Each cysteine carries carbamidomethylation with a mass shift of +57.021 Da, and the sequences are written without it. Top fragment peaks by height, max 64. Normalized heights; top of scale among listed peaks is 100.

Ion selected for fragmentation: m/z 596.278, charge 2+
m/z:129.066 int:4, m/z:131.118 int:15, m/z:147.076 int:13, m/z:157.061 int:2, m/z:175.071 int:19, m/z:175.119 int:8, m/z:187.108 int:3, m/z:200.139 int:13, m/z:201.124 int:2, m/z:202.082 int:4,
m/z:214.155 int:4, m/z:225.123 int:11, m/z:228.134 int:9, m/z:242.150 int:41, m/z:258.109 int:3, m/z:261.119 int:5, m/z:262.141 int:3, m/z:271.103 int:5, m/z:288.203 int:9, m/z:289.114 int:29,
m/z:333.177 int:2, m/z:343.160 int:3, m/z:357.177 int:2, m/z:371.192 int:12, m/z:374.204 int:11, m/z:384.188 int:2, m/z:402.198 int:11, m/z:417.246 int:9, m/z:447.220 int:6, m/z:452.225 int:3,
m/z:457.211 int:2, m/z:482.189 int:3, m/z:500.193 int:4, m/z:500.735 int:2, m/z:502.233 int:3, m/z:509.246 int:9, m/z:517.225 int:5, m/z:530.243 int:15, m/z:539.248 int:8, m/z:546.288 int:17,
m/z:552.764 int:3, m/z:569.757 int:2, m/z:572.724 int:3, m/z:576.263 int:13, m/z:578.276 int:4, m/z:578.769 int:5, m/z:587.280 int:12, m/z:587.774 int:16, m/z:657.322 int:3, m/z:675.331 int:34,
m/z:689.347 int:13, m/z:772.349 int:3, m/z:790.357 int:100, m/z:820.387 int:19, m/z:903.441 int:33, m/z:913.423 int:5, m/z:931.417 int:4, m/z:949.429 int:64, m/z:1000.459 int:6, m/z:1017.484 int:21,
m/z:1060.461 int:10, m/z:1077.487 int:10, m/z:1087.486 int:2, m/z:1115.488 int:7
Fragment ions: 175.119 (y1 +R), 288.203 (y2 +L), 417.246 (y3 +E), 546.288 (y4 +E), 675.331 (y5 +E), 790.357 (y6 +D), 903.441 (y7 +L), 452.225 (y7^2+), 1017.484 (y8 +N), 509.246 (y8^2+), 552.764 (y9^2+ +S), 175.071 (b2 +SS), 289.114 (b3 +N), 402.198 (b4 +L), 517.225 (b5 +D), 657.322 (y5-H2O), 772.349 (y6-H2O), 1000.459 (y8-NH3), 500.735 (y8-NH3^2+), 1087.486 (y9-NH3), 157.061 (b2-H2O), 271.103 (b3-H2O), 384.188 (b4-H2O), 500.193 (b5-NH3), 147.076 (a2), 261.119 (a3), 374.204 (a4), 200.139 (internal-NL-CO), 202.082 (internal-SN), 228.134 (internal-NL), 343.160 (internal-NLD)
Call: SSNLDEEELR - 99%
Mods: none; Chemical formula: C47H78N14O22; Calculated mass: 1190.5415 Da; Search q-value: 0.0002; From protein: Pre-mRNA-splicing factor cwf26 (cwf26, O94417); Protein positions: 141-150; Precursor neutral mass: 1190.541 Da; Stretches of unproven order: none

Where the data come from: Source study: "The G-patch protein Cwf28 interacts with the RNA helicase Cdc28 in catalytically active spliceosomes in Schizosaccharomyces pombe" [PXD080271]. Taxon: Schizosaccharomyces pombe. Sample conditions: strain: h- cwf28-TAP::KanMX4; genotype: Cwf28 C-terminally TAP-tagged; material: tandem affinity purification eluate from cells; treatment: bait: Cwf28-TAP; medium: YE + 5S, 32 °C; extract: tandem affinity purification, tryptic digest. Protease: trypsin. Spectra from LTQ Orbitrap Elite, fragmentation method HCD.